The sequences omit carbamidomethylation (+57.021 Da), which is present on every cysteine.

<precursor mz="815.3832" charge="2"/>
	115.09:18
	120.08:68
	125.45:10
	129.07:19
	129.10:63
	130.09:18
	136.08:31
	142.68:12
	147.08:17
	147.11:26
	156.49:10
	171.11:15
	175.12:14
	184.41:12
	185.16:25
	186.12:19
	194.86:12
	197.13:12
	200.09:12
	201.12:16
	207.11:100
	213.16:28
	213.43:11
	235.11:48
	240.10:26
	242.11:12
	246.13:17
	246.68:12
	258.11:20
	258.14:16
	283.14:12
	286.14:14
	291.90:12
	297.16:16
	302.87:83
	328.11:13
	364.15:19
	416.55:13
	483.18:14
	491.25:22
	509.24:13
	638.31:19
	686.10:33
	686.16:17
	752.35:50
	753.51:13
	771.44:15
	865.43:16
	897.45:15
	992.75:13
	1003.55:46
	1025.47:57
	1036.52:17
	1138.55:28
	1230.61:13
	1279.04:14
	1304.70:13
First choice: SFEQLCINFTNEK, firm
Mass error: +0.9 ppm; Cleavages seen: 9 of 12; Observed mass: 1628.752 Da; Peptide ends: one end was not made by the enzyme
Marked peaks:
120.08 Imm-F
129.10 y1-H2O
130.09 y1-NH3
147.11 y1
207.11 a2
235.11 b2
258.14 y2-H2O
364.15 b3
491.25 y4
638.31 y5
752.35 y6
865.43 y7
1025.47 y8
1138.55 y9

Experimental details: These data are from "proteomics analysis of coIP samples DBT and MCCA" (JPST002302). The origin of the sample is Mus musculus. Experimental condition: treatment: anti-DBT antibody pull-down. The digestion used trypsin. Which instrument and fragmentation? Q Exactive and HCD.